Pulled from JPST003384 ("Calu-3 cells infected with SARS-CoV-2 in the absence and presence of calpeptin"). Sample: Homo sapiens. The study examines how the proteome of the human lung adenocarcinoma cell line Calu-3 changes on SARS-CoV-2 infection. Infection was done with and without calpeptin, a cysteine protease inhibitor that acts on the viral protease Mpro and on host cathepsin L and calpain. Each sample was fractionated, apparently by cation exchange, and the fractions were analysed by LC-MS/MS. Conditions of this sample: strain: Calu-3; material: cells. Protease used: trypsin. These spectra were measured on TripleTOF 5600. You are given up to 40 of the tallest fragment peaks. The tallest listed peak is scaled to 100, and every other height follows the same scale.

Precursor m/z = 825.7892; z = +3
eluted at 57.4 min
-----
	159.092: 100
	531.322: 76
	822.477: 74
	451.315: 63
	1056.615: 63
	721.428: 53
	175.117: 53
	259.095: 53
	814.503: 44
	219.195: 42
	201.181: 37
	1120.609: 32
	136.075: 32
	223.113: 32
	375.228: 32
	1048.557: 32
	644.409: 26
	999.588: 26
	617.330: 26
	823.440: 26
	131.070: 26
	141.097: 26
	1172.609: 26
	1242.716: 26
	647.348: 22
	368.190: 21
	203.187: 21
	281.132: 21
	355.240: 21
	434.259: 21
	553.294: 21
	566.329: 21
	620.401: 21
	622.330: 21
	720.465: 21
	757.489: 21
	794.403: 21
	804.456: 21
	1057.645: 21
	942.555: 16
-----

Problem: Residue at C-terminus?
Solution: R, that is, arginine.

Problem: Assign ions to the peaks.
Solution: 175.117 is y_1, 375.228 is y_3, 531.322 is y_5, 644.409 is y_6, 757.489 is y_7, 814.503 is y_8, 942.555 is y_9, 999.588 is y_10, 1056.615 is y_11, 1242.716 is y_12, 434.259 is b_1, 622.330 is b_3, 804.456 is b_5-H2O, 159.092 is Imm-W

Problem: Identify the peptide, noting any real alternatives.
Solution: {"(+304.21)-ETSVTPSNLWGGQGLLGVSIR": "99%"}